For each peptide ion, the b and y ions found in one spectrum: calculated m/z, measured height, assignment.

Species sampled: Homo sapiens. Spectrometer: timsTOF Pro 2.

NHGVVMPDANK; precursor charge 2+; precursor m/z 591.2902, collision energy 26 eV
252.109 84 b2
309.131 79 b3
332.193 62 y3
408.199 30 b4
507.267 100 b5
544.273 40 y5
638.308 49 b6
675.313 58 y6
774.381 62 y7
850.388 31 b8
873.450 18 y8
921.425 36 b9
930.471 36 y9

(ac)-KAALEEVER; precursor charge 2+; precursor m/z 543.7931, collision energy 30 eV
242.150 62 b2
313.187 65 b3
403.230 40 y3
532.273 30 y4
661.315 44 y5
774.399 100 y6
845.436 41 y7

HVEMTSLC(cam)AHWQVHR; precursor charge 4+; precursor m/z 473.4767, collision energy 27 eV
206.127 53 y3²⁺
312.178 37 y2
366.177 100 b3
411.246 32 y3
467.244 20 y7²⁺
497.218 27 b4
539.305 34 y4
547.259 52 y8²⁺
603.801 36 y9²⁺
647.317 41 y10²⁺
685.297 42 b6
697.841 27 y11²⁺
725.384 37 y5
862.443 34 y6
933.480 28 y7
1093.511 9 y8

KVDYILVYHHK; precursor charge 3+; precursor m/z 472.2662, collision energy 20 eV
284.172 48 y2
342.185 49 y5²⁺
343.198 38 b3
398.727 3 y6²⁺
421.231 39 y3
506.261 100 b4
536.801 73 y8²⁺
566.313 37 b9²⁺
584.294 83 y4
594.314 94 y9²⁺
619.345 45 b5
634.843 24 b10²⁺
643.848 52 y10²⁺
683.362 69 y5
732.429 35 b6
796.446 35 y6
831.497 30 b7
909.531 24 y7
994.561 35 b8

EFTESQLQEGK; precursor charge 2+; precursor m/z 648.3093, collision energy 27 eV
277.118 55 b2
333.177 41 y3
461.235 46 y4
507.209 72 b4
574.320 35 y5
702.378 58 y6
722.299 53 b6
789.410 100 y7
835.383 52 b7
918.453 42 y8
963.442 53 b8
1019.500 44 y9
1092.484 19 b9
1166.569 34 y10

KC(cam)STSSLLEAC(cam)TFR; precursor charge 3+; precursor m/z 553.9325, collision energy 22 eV
327.655 60 y5²⁺
423.235 34 y3
439.226 57 b8²⁺
448.718 47 y7²⁺
548.776 62 y9²⁺
564.245 23 b5
583.266 65 y4
651.277 36 b6
654.303 100 y5
764.361 44 b7
766.348 51 y13²⁺
783.345 80 y6
877.445 49 b8
896.429 94 y7
1006.487 23 b9

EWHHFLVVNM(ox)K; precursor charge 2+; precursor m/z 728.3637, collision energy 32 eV
294.148 20 y2
408.191 99 y3
453.188 68 b3
507.260 100 y4
590.247 59 b4
606.328 89 y5
719.412 28 y6
737.315 76 b5
866.480 76 y7
949.468 44 b7
1003.539 75 y8
1048.536 62 b8
1140.598 12 y9